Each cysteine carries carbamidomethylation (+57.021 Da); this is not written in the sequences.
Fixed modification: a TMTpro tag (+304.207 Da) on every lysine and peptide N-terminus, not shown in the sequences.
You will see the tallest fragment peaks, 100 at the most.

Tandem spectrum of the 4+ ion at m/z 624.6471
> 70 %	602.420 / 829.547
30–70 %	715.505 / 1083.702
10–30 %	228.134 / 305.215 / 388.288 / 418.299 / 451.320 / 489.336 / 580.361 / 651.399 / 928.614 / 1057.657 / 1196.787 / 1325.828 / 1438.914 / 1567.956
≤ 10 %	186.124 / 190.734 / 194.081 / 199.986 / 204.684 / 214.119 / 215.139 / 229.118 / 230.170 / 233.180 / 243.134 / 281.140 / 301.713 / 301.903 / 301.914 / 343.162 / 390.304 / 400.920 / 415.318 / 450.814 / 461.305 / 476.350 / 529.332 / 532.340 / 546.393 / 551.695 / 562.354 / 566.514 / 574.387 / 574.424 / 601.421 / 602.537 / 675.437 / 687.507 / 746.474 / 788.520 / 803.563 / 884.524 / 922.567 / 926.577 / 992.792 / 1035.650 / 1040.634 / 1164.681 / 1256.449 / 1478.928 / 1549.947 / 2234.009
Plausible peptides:
  IALLNVELELKAEK - very high, 99%
PTMs: only the fixed ones | Chemical formula: C96[13C]21H202N20[15N]6O31 | Calculated monoisotopic mass: 2494.5556 Da | Precursor error: +1.5 ppm | Share of listed intensity explained: 83% | Bonds covered: 13 of 13 | Observed mass: 2494.559 Da
Fragment annotation: [(451.320, "y1"), (580.361, "y2"), (651.399, "y3"), (1083.702, "y4"), (1196.787, "y5"), (1325.828, "y6"), (1438.914, "y7"), (1567.956, "y8"), (418.299, "b1"), (489.336, "b2"), (602.420, "b3"), (715.505, "b4"), (829.547, "b5"), (928.614, "b6"), (1057.657, "b7"), (562.354, "y2-H2O"), (1549.947, "y8-H2O"), (1040.634, "b7-NH3"), (390.304, "a1"), (574.424, "a3"), (687.507, "a4"), (186.124, "int. NV-CO"), (214.119, "int. NV"), (215.139, "int. EL-CO"), (228.134, "int. LN"), (229.118, "int. VE"), (243.134, "int. EL"), (343.162, "int. NVE"), (546.393, "int. LK"), (675.437, "int. ELK"), (746.474, "int. ELKA"), (788.520, "int. LELK"), (305.215, "whole tag")]

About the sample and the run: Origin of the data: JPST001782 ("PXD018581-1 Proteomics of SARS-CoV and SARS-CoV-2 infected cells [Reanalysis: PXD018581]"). Sample conditions: organism: Homo sapiens; strain: H1299; material: cells. Proteins were cut into peptides with trypsin. The experiment used Q Exactive HF-X as its mass spectrometer.